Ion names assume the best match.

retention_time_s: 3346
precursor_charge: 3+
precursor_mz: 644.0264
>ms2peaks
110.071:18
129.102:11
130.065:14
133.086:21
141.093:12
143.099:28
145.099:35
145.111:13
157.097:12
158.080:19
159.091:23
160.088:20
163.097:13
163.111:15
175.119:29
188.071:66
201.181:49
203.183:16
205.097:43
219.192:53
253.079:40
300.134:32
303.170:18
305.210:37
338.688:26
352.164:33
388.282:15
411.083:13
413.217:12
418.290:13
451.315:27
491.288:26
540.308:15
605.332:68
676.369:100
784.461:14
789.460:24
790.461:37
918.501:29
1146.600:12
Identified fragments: 205.097 (y1); 352.164 (y2); 784.461 (y3); 491.288 (b1); 605.332 (b2); 676.369 (b3); 789.460 (b4); 918.501 (b5); 1146.600 (b7); 790.461 (int(ELDK[iTRAQ8plex])); 159.091 (Imm-W); 305.210 (whole tag)
Best hit: [iTRAQ8plex]-WNAIELDK[iTRAQ8plex]FW
Confidence: very strong
Modified residues: an iTRAQ 8-plex tag on the N-terminus and an iTRAQ 8-plex tag on K8; Molecular formula: C79[13C]14H136N20[15N]2O22; Termini: one end was not made by the enzyme; Residues whose order the peaks leave open: L6-D7

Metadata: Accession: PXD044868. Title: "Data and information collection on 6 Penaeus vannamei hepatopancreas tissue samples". Material from Penaeus vannamei was analysed. Sample details: material: hepatopancreas; treatment: white spot syndrome virus infection; time: 12 h post infection. Proteins were proteolysed with trypsin. The mass spectrometer used for acquisition was Q Exactive HF.